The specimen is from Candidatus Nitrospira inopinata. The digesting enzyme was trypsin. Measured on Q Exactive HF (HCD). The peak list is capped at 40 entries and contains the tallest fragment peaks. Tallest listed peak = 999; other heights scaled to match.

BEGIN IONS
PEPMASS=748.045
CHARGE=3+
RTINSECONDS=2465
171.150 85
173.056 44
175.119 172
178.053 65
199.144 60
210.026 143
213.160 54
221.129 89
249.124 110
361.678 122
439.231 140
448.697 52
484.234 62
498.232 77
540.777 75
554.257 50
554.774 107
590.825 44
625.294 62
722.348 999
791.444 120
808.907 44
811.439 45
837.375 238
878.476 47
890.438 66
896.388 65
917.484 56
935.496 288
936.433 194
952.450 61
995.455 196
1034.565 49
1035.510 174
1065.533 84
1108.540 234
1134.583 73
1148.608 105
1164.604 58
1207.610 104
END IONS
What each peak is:
- y1 +R, 175.119
- y3 +YT, 439.231
- y4 +D, 554.257
- y5 +A, 625.294
- y6 +P, 722.348
- y6++, 361.678
- y7 +D, 837.375
- y9 +VV, 1035.510
- y10 +V, 1134.583
- b8, 896.388
- b8++, 448.697
- b9 +V, 995.455
- b9++, 498.232
- b10 +L, 1108.540
- b10++, 554.774
- b11 +V, 1207.610
- b5-H2O++, 249.124
- int. VV-CO, 171.150
- int. VV, 199.144
- int. VL, 213.160
Leading candidate: SAAK(+43.01)NHEDVLVVVDPADYTR - 70%; alternatively (+43.01)-SAAKNHEDVLVVVDPADYTR - 15%
These differ only in where the modification sits.
Taxon: Candidatus Nitrospira; Observed mass: 2241.113 Da